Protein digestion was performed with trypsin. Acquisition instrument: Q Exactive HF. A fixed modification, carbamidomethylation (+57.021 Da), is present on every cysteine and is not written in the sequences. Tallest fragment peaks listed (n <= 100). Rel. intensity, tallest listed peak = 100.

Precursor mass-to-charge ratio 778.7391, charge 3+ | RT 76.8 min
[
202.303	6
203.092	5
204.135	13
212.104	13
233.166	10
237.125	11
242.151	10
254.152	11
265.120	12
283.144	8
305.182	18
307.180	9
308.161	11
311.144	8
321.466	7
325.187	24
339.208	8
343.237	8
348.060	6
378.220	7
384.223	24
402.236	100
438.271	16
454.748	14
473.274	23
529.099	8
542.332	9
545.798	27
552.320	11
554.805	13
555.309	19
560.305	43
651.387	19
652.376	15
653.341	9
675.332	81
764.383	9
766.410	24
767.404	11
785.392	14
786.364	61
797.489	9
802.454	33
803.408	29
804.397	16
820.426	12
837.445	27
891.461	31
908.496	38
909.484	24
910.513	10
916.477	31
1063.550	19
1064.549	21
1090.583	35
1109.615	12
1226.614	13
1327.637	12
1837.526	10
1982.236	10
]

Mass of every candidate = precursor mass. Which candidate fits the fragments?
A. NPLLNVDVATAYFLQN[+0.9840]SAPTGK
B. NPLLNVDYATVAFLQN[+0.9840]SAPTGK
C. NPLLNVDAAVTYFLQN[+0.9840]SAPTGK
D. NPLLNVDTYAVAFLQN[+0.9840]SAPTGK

C, sequence NPLLNVDAAVTYFLQN[+0.9840]SAPTGK. How many b and y ions does each candidate match? 15 for A, 14 for B, 17 for C and 14 for D.

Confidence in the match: very strong
Fragment ions: 204.14 y2 | 212.10 b2 | 237.13 TY-CO internal | 242.15 LQ internal | 265.12 TY internal | 305.18 y3 | 307.18 b3-H2O | 308.16 b3-NH3 | 325.19 b3 | 384.22 y4-H2O | 402.24 y4 | 438.27 b4 | 473.27 y5 | 552.32 b5 | 560.31 y6 | 651.39 b6 | 675.33 y7 | 766.41 b7 | 785.39 y8-H2O | 786.36 y8-NH3 | 820.43 b8-NH3 | 837.45 b8 | 891.46 b9-NH3 | 908.50 b9 | 916.48 y9 | 1063.55 y10 | 1064.55 y10 isotope | 1090.58 b11-H2O | 1226.61 y11